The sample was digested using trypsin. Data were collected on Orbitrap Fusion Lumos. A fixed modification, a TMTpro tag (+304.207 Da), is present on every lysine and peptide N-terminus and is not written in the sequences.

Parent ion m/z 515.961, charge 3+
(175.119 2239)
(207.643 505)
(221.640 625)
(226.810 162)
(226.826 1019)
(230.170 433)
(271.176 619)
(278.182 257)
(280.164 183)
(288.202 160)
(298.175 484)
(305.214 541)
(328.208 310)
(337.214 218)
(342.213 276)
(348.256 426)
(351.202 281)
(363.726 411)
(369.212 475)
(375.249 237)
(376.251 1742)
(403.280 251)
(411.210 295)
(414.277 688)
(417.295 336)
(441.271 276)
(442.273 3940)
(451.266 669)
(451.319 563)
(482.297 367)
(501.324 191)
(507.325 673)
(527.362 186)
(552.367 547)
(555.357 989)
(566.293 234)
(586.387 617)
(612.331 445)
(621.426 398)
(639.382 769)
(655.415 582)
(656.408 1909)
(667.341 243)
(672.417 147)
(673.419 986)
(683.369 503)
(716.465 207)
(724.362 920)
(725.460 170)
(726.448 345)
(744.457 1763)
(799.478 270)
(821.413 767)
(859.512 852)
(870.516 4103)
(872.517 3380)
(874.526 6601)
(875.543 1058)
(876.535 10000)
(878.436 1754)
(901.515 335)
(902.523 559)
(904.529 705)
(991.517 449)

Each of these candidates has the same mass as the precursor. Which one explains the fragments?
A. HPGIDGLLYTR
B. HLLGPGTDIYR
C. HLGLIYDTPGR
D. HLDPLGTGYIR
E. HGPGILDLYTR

B, which is HLLGPGTDIYR. Matched b and y ions by option: 3 for A, 14 for B, 9 for C, 8 for D and 4 for E.

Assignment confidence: secure, 98%
Labelled peaks: 175.119: y1; 221.640: b1^2; 278.182: b2^2; 305.214: tag ion; 411.210: y7^2; 414.277: a1; 442.273: b1; 451.266: y3; 527.362: a2; 555.357: b2; 566.293: y4; 667.341: y5; 724.362: y6; 725.460: b4; 821.413: y7; 878.436: y8; 991.517: y9